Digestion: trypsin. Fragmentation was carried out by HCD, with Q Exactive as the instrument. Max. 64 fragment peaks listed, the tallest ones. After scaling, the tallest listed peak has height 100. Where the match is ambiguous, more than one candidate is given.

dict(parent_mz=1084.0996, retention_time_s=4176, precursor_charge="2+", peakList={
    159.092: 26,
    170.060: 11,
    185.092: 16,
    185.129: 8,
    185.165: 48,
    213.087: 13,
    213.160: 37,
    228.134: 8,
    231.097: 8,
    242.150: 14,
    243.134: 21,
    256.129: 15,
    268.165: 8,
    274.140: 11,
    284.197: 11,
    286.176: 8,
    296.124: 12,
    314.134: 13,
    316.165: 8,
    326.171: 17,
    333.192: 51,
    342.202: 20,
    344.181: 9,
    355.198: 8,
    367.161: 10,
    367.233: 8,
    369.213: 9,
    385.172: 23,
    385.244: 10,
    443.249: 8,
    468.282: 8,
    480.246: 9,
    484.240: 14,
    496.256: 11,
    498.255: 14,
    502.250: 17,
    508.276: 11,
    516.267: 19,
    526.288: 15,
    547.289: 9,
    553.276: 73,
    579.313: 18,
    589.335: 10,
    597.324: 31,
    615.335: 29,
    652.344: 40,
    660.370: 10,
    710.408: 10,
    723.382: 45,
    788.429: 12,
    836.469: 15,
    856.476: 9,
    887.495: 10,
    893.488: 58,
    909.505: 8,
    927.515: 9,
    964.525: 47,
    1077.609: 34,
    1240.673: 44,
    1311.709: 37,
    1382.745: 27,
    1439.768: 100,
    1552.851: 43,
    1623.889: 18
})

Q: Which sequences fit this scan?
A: VIETTALGAAYLAGLAVGYWK - 99%

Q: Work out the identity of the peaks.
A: 333.192 y2 | 496.256 y3 | 553.276 y4 | 652.344 y5 | 723.382 y6 | 836.469 y7 | 893.488 y8 | 964.525 y9 | 1077.609 y10 | 1240.673 y11 | 1311.709 y12 | 1382.745 y13 | 1439.768 y14 | 1552.851 y15 | 1623.889 y16 | 213.160 b2 | 342.202 b3 | 443.249 b4 | 615.335 b6 | 856.476 b9 | 927.515 b10 | 316.165 y2-NH3 | 526.288 b5-H2O | 597.324 b6-H2O | 710.408 b7-H2O | 909.505 b10-H2O | 185.165 a2 | 185.129 int AL | 213.087 int ET-H2O | 228.134 int AVG | 231.097 int ET | 242.150 int ALG | 243.134 int IE | 256.129 int TTA-H2O | 268.165 int TAL-H2O | 274.140 int TTA | 284.197 int LAV | 286.176 int TAL | 326.171 int IET-H2O | 344.181 int IET | 159.092 imm(W)

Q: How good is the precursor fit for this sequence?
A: Computed m/z 1084.0935, giving +5.6 ppm error.

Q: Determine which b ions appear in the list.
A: b2, b3, b4, b6, b9 and b10.